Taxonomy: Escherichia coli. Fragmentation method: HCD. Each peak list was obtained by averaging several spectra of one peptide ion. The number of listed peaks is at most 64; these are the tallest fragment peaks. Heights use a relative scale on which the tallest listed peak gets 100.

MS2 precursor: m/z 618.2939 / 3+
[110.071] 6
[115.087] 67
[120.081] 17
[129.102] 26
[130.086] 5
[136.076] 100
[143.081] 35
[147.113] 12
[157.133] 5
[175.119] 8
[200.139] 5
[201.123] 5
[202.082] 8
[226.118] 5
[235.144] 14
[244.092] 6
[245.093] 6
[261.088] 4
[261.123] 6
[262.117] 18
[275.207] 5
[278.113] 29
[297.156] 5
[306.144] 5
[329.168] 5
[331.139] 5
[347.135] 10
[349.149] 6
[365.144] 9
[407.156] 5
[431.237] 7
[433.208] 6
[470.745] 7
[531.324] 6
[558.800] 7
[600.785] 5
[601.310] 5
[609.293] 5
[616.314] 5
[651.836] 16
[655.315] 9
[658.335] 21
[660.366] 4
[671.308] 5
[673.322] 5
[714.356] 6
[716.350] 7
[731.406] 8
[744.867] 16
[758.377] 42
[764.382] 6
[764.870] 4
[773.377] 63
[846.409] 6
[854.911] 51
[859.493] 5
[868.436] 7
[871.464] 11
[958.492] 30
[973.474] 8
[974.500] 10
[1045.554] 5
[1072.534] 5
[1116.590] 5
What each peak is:
129.102	y1-H2O
130.086	y1-NH3
136.076	immonium Y
147.113	y1
244.092	int GGE
275.207	y2
347.135	b3-H2O
365.144	b3
531.324	y5
558.800	y11++
616.314	y12++
651.836	y13++
660.366	y6
716.350	y14++
731.406	y7
744.867	y15++
764.382	y16-H2O++
764.870	y16-NH3++
773.377	y16++
859.493	y8
1045.554	y10
1116.590	y11
Shortlist: {"VY[+44.9851]GGEADAADKAEAANKK": "99%"}
Modified residues: nitration on Y2
Chemical formula: C76H121N23O31
Monoisotopic mass: 1851.8599 Da
Intensity explained: 39%
Cleavages seen: 13 of 17
Protein match: Fumarate reductase flavoprotein subunit (frdA, P00363)
Location: 580-597
Taxon: Escherichia coli
Order not shown by the fragments: V1-Y2, A9-D10, A14-N16